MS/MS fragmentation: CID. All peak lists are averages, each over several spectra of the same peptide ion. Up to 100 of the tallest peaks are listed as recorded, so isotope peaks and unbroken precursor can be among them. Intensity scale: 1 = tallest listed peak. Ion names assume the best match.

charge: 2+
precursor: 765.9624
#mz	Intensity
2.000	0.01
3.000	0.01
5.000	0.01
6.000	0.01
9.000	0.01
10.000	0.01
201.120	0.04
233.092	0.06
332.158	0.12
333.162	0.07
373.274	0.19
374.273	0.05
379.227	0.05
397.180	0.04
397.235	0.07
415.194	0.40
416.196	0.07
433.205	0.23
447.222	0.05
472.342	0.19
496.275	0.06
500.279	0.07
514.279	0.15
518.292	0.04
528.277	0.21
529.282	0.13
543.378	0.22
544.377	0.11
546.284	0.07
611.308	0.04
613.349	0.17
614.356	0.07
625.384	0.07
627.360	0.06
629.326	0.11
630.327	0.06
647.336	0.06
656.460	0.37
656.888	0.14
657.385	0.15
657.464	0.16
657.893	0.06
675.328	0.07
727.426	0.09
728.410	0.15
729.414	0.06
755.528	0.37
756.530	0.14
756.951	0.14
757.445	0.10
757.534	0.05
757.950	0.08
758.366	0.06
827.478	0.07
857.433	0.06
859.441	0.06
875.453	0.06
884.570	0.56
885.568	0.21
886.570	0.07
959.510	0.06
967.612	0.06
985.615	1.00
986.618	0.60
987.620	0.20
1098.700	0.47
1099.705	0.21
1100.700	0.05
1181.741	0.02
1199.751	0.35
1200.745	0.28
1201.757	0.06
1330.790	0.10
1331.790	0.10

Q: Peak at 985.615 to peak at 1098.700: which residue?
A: Peak-to-peak difference 113.085; matches leucine or isoleucine (L/I), residue mass 113.084.

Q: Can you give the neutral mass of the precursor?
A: 1529.910 Da, found by subtracting 1.00728 from the m/z and multiplying the difference by 2.

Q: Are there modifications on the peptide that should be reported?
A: Nope.

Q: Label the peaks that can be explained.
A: y3+ +LLK at 373.274 | y4+ +V at 472.342 | y5+ +A at 543.378 | y6+ +L at 656.460 | y7+ +V at 755.528 | y8+ +E at 884.570 | y9+ +T at 985.615 | y10+ +L at 1098.700 | y11+ +T at 1199.751 | y12+ +M at 1330.790 | b2+ +SL at 201.120 | b3+ +M at 332.158 | b4+ +T at 433.205 | b5+ +L at 546.284 | b6+ +T at 647.336 | b8+ +EV at 875.453 | y9-H2O+ at 967.612 | y11-H2O+ at 1181.741 | y12-H2O++ at 656.888 | y12-NH3++ at 657.385 | b4-H2O+ at 415.194 | b5-H2O+ at 528.277 | b6-H2O+ at 629.326 | b7-H2O+ at 758.366 | b8-H2O+ at 857.433 | a5+ at 518.292 | parent-H2O++ at 756.951 | internal MT at 233.092 | internal MTLT at 447.222 | y3+ isotope at 374.273 | b4-H2O+ isotope at 416.196 | b5-H2O+ isotope at 529.282 | y5+ isotope at 544.377 | b6-H2O+ isotope at 630.327 | y6+ isotope at 657.464 | y12-NH3++ isotope at 657.893 | y7+ isotope at 756.530 | parent-H2O++ isotope at 757.445 | y7+ 2nd isotope at 757.534 | parent-H2O++ 2nd isotope at 757.950 | y8+ isotope at 885.568 | y8+ 2nd isotope at 886.570 | y9+ isotope at 986.618 | y9+ 2nd isotope at 987.620 | y10+ isotope at 1099.705 | y10+ 2nd isotope at 1100.700 | y11+ isotope at 1200.745 | y11+ 2nd isotope at 1201.757 | y12+ isotope at 1331.790

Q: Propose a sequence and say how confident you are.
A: SLMTLTEVLAVLLK [high, 99%]

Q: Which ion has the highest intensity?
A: m/z 985.615 is y9+: the last 9 residues (TEVLAVLLK), charge 1+.

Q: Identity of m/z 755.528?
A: The peak at m/z 755.528 belongs to y7+, i.e. the last 7 residues (VLAVLLK), charge 1+.

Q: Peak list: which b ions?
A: b2, b3, b4, b5, b6 and b8.

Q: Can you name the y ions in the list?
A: y3, y4, y5, y6, y7, y8, y9, y10, y11 and y12.